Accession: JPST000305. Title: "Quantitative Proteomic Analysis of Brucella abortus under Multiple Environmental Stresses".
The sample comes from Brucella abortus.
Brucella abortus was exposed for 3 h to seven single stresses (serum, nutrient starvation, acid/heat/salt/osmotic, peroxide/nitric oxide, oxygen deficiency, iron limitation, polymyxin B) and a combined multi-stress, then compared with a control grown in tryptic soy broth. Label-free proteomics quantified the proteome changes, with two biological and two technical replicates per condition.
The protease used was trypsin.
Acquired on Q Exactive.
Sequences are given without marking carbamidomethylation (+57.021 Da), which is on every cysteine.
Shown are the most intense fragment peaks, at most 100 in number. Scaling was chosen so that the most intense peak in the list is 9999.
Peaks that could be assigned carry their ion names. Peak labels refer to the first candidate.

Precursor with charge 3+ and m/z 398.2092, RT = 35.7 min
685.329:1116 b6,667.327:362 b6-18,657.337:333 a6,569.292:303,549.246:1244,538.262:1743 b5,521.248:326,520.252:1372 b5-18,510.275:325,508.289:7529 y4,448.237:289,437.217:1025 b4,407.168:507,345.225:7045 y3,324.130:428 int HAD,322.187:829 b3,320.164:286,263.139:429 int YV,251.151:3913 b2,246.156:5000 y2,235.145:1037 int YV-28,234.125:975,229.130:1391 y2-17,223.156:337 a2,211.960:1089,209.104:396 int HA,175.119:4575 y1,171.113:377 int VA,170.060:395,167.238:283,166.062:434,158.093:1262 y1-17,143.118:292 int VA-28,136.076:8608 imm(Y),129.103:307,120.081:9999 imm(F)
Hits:
1) LHADTFYVAR	confident, 99%
Mods: none
Monoisotopic mass: 1191.6037 Da
Backbone bonds with an ion: 8 of 9
Protein match: HIT domain-containing protein (BruAb1_0035, Q57FX9)
Protein positions: 10-19
Organism: Brucella abortus
Stretches of unproven order: L1-H2